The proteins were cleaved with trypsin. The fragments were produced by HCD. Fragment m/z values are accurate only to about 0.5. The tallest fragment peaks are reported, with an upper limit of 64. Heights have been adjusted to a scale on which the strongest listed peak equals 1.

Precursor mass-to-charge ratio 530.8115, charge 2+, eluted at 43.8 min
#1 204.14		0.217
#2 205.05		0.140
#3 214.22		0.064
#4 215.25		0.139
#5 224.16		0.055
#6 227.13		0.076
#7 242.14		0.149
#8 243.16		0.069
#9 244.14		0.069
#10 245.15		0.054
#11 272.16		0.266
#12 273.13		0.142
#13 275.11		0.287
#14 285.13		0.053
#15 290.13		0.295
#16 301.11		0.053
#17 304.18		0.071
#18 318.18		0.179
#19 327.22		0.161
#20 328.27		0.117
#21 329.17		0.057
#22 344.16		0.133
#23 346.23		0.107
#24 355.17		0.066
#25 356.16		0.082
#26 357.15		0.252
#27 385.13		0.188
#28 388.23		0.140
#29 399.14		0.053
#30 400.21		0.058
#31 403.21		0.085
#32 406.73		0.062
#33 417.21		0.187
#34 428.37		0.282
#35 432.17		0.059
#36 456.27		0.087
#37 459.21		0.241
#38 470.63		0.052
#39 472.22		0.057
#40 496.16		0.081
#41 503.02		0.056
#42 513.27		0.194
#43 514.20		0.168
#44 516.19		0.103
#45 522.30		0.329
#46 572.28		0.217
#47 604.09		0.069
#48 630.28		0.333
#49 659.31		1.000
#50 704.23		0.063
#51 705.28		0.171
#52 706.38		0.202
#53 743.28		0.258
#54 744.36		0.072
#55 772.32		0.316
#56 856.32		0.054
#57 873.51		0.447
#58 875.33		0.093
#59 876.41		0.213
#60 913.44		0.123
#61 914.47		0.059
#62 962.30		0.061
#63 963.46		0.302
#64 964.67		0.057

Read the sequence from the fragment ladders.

The neutral mass of the precursor (m/z 530.8115, 2+) is 1059.608 Da.

Reading from the C-terminal end, the y series starts at water plus a proton (19.018):
y2 204.14: +185.12 = possibly A + N, or G + K/Q (order not shown)
y3 275.11: +70.97 = A
y4 346.23: +71.12 = A
y5 417.21: +70.98 = A
y6 516.19: +98.98 = V
y7 630.28: +114.09 = N
y8 743.28: +113.00 = L/I
y10 913.44: +170.16 = possibly A + V, or G + L/I (order not shown)
MH+ - last y ion: 147.18 = F

b ions, from the N-terminus, starting at a proton (1.007):
b2 205.05: +204.04 = possibly F + G, or G + M(+15.99) (order not shown)
b3 318.18: +113.13 = L/I
b? 914.47: +596.29 = a gap, left open
From the last b ion to the whole peptide (MH+ - H2O): 128.14 = K/Q

The complement of y 913.44 lies 56.87 from b 205.05: G
The complement of y 204.14 lies 56.99 from b 914.47: G

With a calculated mass of 1059.608 Da, FGLLNVAAAGK is the matched peptide. The mass differences alone cannot distinguish L from I or K from Q.

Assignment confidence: secure, 99%
Fragment assignments: [(204.14, "y2"), (205.05, "b2"), (275.11, "y3"), (290.13, "a3"), (301.11, "b3-17"), (318.18, "b3"), (346.23, "y4"), (400.21, "y5-17"), (403.21, "a4"), (417.21, "y5"), (516.19, "y6"), (630.28, "y7"), (743.28, "y8"), (744.36, "y8 13C"), (913.44, "y10"), (914.47, "b10")]